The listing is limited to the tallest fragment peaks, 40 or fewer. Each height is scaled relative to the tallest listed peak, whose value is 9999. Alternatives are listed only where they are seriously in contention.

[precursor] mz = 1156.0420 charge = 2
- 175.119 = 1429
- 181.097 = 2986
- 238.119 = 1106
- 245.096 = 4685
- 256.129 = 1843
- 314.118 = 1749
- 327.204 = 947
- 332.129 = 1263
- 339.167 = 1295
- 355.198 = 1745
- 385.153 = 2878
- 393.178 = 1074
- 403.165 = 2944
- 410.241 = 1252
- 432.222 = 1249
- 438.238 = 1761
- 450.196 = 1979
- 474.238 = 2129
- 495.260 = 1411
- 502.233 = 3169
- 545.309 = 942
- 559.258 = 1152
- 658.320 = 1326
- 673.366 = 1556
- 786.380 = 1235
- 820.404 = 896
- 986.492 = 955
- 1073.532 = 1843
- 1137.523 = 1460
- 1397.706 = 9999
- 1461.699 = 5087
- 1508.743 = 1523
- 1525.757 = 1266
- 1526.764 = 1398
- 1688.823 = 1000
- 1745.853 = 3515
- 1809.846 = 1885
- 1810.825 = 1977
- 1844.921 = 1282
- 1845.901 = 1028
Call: M[+15.9949]PSAVGYQPNLSTEM[+15.9949]GALQER, 99%
Modifications: oxidation on M1 and oxidation on M15
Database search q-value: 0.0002
Source protein: ATP synthase subunit beta (atpD, A0A0K2G7Z8)
Protein positions: 278-298
Species: Nitrospira moscoviensis
Order taken from the database: M1-P2, Y7-Q8, P9-L11, S12-E14, G16-A17, Q19-E20
Fragment matches:
- 175.119 = 1429 y1
- 181.097 = 2986 b2-64
- 238.119 = 1106 internal PSA-18
- 245.096 = 4685 b2
- 256.129 = 1843 internal PSA
- 314.118 = 1749 b3-18
- 327.204 = 947 ?
- 332.129 = 1263 b3
- 339.167 = 1295 b4-64
- 355.198 = 1745 internal PSAV
- 385.153 = 2878 b4-18
- 393.178 = 1074 ?
- 403.165 = 2944 b4
- 410.241 = 1252 ?
- 432.222 = 1249 y3
- 438.238 = 1761 b5-64
- 450.196 = 1979 ?
- 474.238 = 2129 a5
- 495.260 = 1411 b6-64
- 502.233 = 3169 b5
- 545.309 = 942 y4
- 559.258 = 1152 b6
- 658.320 = 1326 b7-64
- 673.366 = 1556 y6
- 786.380 = 1235 y14-18(2+)
- 820.404 = 896 y7
- 986.492 = 955 y9-64
- 1073.532 = 1843 ?
- 1137.523 = 1460 y10
- 1397.706 = 9999 y13-64
- 1461.699 = 5087 y13
- 1508.743 = 1523 ?
- 1525.757 = 1266 y14-64
- 1526.764 = 1398 y14-64 isotope
- 1688.823 = 1000 y15-64
- 1745.853 = 3515 y16-64
- 1809.846 = 1885 y16
- 1810.825 = 1977 ?
- 1844.921 = 1282 y17-64
- 1845.901 = 1028 ?

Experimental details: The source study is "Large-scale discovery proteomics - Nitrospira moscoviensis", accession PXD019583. The biological material was derived from Nitrospira moscoviensis. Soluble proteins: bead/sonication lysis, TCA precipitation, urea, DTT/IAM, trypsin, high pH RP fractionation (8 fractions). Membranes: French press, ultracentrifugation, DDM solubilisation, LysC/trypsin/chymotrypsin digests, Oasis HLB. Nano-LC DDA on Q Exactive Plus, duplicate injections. Digestion protease: trypsin.